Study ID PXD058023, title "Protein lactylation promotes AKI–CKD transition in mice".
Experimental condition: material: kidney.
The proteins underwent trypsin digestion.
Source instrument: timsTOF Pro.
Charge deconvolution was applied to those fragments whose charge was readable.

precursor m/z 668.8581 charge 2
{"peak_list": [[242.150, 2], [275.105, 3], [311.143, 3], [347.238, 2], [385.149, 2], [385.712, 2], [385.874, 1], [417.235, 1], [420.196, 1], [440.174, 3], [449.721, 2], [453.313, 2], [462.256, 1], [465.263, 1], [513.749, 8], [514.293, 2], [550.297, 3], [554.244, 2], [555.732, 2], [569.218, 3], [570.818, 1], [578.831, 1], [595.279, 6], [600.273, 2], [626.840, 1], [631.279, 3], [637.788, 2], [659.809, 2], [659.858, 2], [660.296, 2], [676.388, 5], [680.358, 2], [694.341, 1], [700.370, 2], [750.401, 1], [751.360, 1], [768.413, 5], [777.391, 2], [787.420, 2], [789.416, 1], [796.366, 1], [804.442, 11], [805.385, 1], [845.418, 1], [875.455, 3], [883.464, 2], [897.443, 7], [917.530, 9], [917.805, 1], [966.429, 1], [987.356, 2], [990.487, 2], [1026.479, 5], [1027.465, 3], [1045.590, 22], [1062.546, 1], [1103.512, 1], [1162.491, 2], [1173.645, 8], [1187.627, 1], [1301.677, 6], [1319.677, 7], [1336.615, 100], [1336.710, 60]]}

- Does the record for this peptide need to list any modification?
  Yes, namely hydroxyisobutyrylation on K6.

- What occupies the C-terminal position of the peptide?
  The residue is lysine (K).

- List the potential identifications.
  #1 YQQLQK(hib)DLSK, 0.90

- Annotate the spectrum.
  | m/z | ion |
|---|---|
| 275.105 | b2-NH3 |
| 462.256 | y4 |
| 514.293 | y8-H2O++ |
| 659.858 | precursor-H2O++ |
| 676.388 | y5 |
| 787.420 | y6-NH3 |
| 804.442 | y6 |
| 875.455 | b6 |
| 917.530 | y7 |
| 990.487 | b7 |
| 1045.590 | y8 |
| 1173.645 | y9 |
| 1336.710 | precursor |

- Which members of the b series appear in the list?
  b6 and b7.

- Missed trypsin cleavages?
  Zero missed sites.

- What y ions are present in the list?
  y4, y5, y6, y7, y8 and y9.